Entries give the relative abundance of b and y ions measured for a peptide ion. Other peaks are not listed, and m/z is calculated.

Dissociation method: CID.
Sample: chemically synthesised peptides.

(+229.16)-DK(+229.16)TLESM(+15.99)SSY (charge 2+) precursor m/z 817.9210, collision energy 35
• 727.384 [100.0] b9++
• 523.318 [75.0] b5++
• 683.868 [62.5] b8++
• 566.834 [50.0] b6++
• 640.352 [50.0] b7++
• 345.197 [37.5] b1
• 1045.629 [37.5] b5
• 1290.645 [25.0] y9
• 916.587 [12.5] b4

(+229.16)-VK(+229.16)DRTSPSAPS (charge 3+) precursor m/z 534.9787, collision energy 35
• 700.917 [100.0] b9++
• 686.497 [58.0] b2
• 665.398 [37.0] b8++
• 203.103 [25.0] y2
• 458.225 [20.0] y5
• 401.706 [16.0] y8++
• 802.405 [8.0] y8
• 479.316 [5.0] b4++
• 573.356 [4.0] b6++
• 801.523 [3.0] b3
• 274.140 [2.0] y3
• 459.220 [2.0] y9++
• 621.882 [2.0] b7++
• 637.849 [2.0] y10++
• 329.239 [1.0] b1

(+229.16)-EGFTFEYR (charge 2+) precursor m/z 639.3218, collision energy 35
• 940.461 [100.0] b6
• 338.182 [80.0] y2
• 811.419 [16.0] b5
• 919.431 [15.0] y7
• 664.350 [11.0] b4
• 1103.525 [10.0] b7
• 359.213 [8.0] b1
• 563.303 [7.0] b3
• 715.341 [4.0] y5
• 416.234 [3.0] b2
• 614.293 [2.0] y4
• 862.409 [2.0] y6
• 431.708 [1.0] y6++

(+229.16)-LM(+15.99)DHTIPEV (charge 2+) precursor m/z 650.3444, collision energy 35
• 956.507 [100.0] b6
• 344.182 [63.0] y3
• 957.435 [56.0] y8
• 591.805 [25.0] b8++
• 479.221 [11.0] y8++
• 457.266 [6.0] y4
• 843.423 [5.0] b5
• 605.317 [4.0] b3
• 422.215 [3.0] b5++
• 742.376 [3.0] b4
• 527.284 [2.0] b7++
• 343.254 [1.0] b1
• 558.313 [1.0] y5

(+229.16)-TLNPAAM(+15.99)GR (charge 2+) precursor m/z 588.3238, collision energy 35
• 558.345 [100.0] b3
• 797.472 [38.0] b6
• 618.303 [35.0] y6
• 726.435 [32.0] b5
• 444.302 [25.0] b2
• 331.218 [24.0] b1
• 845.430 [24.0] y8
• 732.346 [22.0] y7
• 521.250 [14.0] y5
• 944.507 [11.0] b7
• 1001.529 [8.0] b8
• 175.119 [5.0] y1
• 232.140 [3.0] y2
• 655.398 [3.0] b4
• 379.176 [2.0] y3
• 450.213 [2.0] y4

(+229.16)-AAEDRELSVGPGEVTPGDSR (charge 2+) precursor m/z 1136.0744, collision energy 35
• 828.421 [100.0] y16++
• 1071.506 [79.0] y11
• 616.314 [67.0] b4
• 1655.835 [50.0] y16
• 1540.781 [48.0] b13
• 885.935 [37.0] y17++
• 1257.664 [34.0] b10
• 1014.542 [29.0] b7
• 731.368 [28.0] y7
• 1005.503 [26.0] b18++
• 1370.691 [25.0] y14
• 1200.642 [21.0] b9
• 1740.897 [21.0] b15
• 1639.849 [18.0] b14
• 1499.734 [17.0] y15
• 901.458 [16.0] b6
• 531.252 [15.0] y5
• 1049.019 [15.0] b19++
• 1101.574 [15.0] b8
• 501.287 [12.0] b3
• 985.974 [11.0] y19++
• 772.415 [10.0] b5
• 870.952 [10.0] b15++
• 1170.575 [10.0] y12
• 632.300 [7.0] y6
• 1770.862 [7.0] y17
• 820.428 [6.0] b14++
• 860.411 [6.0] y8
• 950.456 [5.0] y18++
• 1411.738 [5.0] b12
• 1894.971 [5.0] b17
• 770.894 [4.0] b13++
• 917.432 [4.0] y9
• 1354.716 [3.0] b11
• 377.178 [2.0] y3
• 919.478 [2.0] b16++
• 1837.949 [2.0] b16
• 372.244 [1.0] b2
• 585.791 [1.0] y12++
• 706.373 [1.0] b12++